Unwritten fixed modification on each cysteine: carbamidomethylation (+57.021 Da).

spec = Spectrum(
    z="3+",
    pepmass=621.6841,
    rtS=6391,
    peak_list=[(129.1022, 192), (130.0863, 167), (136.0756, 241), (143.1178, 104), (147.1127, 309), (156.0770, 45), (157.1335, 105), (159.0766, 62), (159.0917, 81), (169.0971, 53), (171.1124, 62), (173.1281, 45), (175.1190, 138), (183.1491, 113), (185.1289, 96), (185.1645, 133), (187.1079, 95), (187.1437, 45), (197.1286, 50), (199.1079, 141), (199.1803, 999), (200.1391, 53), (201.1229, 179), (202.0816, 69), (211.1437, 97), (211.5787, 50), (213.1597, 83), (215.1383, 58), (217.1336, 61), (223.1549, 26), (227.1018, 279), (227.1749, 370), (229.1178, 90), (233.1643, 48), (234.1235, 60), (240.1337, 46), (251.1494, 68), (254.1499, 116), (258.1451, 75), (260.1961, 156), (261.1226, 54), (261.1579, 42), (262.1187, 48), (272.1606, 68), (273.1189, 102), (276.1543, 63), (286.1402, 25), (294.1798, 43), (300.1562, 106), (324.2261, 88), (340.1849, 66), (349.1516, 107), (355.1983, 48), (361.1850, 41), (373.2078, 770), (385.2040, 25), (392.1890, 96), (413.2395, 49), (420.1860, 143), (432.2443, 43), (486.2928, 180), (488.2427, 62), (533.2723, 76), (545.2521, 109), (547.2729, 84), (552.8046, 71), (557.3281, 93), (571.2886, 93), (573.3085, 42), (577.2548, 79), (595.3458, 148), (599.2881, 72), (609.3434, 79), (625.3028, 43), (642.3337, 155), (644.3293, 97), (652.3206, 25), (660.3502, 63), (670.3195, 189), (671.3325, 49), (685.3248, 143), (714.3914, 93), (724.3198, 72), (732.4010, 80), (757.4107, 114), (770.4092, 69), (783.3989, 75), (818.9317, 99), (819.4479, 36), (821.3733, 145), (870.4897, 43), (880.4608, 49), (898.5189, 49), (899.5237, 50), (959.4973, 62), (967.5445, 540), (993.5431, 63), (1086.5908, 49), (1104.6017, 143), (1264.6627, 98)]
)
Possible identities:
* LLASNFLHPILVGDPEK	0.99
PTMs: none
Mass error: +0.2 ppm
Share of listed intensity explained: 47%
Cleavages seen: 11 of 16
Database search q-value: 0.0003
Measured neutral mass: 1862.030 Da
Residues whose order the peaks leave open: A3-F6, G13-D14
Peak assignments:
| m/z | ion |
|---|---|
| 199.1803 | a2 |
| 373.2078 | y3 |
| 967.5445 | y9 |
| 227.1749 | b2 |
| 147.1127 | y1 |
| 129.1022 | y1-H2O |
| 130.0863 | y1-NH3 |
| 595.3458 | internal PILVGD |
| 1104.6017 | y10 |
| 420.1860 | internal ASNF |
| 254.1499 | internal LAS-H2O |
| 757.4107 | y7 |
| 545.2521 | y5 |
| 349.1516 | internal SNF |
| 273.1189 | internal ASN |
| 818.9317 | y15²⁺ |
| 644.3293 | y6 |
| 187.1079 | y3²⁺ |
| 324.2261 | internal PIL |
| 609.3434 | y11²⁺ |
| 258.1451 | y2-H2O |
| 552.8046 | y10²⁺ |
| 272.1606 | internal LAS |
| 993.5431 | b9 |
| 276.1543 | y2 |
| 1086.5908 | y10-H2O |
| 355.1983 | y3-H2O |
| 870.4897 | y8 |
| 385.2040 | internal LVGD |

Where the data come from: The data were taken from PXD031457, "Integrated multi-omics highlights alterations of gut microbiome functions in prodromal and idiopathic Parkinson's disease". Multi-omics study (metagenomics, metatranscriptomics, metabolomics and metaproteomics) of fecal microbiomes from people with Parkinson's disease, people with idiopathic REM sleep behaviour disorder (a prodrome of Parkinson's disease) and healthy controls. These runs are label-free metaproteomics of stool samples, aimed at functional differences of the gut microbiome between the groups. The sample: organism: human gut metagenome; material: feces. Proteins were subjected to digestion with trypsin. Source instrument: Q Exactive HF.